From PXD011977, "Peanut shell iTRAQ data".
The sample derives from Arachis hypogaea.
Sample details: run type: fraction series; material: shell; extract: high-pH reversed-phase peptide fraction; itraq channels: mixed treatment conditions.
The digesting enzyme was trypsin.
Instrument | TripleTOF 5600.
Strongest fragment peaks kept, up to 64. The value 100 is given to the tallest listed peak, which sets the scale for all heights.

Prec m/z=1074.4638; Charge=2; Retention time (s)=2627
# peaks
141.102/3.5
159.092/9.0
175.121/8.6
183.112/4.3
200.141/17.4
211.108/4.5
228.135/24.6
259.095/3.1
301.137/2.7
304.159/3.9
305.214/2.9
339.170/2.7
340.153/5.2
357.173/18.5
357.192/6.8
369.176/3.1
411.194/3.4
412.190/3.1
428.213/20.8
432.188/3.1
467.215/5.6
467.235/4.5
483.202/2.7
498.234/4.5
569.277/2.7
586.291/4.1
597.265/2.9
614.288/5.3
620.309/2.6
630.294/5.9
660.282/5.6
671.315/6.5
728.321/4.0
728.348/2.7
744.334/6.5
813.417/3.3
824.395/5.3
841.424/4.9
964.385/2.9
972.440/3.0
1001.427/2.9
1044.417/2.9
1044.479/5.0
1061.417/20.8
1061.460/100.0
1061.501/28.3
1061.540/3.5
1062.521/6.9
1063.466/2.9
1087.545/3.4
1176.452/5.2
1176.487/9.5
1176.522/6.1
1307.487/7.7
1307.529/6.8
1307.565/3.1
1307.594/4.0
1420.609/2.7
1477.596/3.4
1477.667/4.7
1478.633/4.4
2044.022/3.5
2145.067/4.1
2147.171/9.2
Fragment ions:
y1+ +R 175.12
y2+ +E 304.16
y4+ +YY 630.29
y5+ +N 744.33
y8+ +PGY 1061.46
y9+ +D 1176.49
y10+ +M 1307.53
y11+ +L 1420.61
y12+ +G 1477.67
b2+ +NL 228.14
b3+ +E 357.17
b4+ +A 428.21
b5+ +W 614.29
b6+ +G 671.32
b7+ +G 728.35
b8+ +L 841.42
b2-NH3+ 211.11
b3-H2O+ 339.17
b3-NH3+ 340.15
b4-NH3+ 411.19
b5-NH3+ 597.27
b8-NH3+ 824.40
a2+ 200.14
int. PGYN 432.19
imm W 159.09
Rank 1: NLEAWGGLMDPGYNYYER - confident
Modified residues: none; Elemental formula: C97H134N24O30S; Monoisotopic mass: 2146.9418 Da; Precursor mass error: -13.4 ppm; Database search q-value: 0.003; Observed mass: 2146.913 Da